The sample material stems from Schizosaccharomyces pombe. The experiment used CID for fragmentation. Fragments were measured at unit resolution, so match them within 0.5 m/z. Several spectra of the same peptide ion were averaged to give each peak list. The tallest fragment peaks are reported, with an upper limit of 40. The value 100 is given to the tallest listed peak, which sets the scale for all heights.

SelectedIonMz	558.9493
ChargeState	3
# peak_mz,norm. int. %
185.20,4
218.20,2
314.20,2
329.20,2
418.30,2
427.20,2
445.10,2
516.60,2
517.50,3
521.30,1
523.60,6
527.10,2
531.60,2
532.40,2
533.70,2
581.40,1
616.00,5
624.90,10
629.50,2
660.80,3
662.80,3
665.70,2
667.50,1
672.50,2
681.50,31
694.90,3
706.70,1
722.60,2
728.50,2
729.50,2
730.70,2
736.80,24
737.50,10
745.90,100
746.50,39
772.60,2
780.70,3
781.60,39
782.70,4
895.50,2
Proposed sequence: IAELESHLSNYAEAK
ID confidence: confident, 99%
Mods: none | Theoretical neutral mass: 1673.8261 Da | Share of listed intensity explained: 67% | Bonds covered: 6 of 14 | Organism: Schizosaccharomyces pombe
Fragment assignments:
mz,ion
895.50,y8
624.90,y11++
681.50,y12++
745.90,y13++
781.60,y14++
185.20,b2
314.20,b3
629.50,b11++
616.00,y11-H2O++
672.50,y12-H2O++
736.80,y13-H2O++